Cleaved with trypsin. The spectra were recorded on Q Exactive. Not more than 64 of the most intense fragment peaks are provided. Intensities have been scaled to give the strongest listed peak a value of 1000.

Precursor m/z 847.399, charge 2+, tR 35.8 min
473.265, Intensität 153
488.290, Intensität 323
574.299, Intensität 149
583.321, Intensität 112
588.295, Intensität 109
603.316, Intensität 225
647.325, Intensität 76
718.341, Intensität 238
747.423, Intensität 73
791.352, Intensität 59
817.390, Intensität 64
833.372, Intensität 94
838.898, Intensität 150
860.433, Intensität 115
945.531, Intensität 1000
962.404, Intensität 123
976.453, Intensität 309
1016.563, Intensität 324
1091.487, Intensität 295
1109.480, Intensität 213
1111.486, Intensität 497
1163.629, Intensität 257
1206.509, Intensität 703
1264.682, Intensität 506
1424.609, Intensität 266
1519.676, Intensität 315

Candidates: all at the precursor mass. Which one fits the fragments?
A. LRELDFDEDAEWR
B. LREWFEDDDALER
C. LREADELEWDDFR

Option B. Counting the matched b and y ions gives 2 for A, 11 for B and 3 for C.

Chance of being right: 0.99
Marked peaks: 488.29 = y(4), 603.32 = y(5), 718.34 = y(6), 833.37 = y(7), 838.90 = parent-NH3++, 962.40 = y(8), 976.45 = b(7), 1091.49 = b(8), 1109.48 = y(9), 1206.51 = b(9), 1424.61 = y(11), 1519.68 = b(12)
Likely co-fragmented peptide: VETGM(+15.99)IKPGM(+15.99)VVTFAPTGLTTEVK/3 at m/z 846.78, with 945.53 = y(9), 1016.56 = y(10), 1163.63 = y(11), 1264.68 = y(12)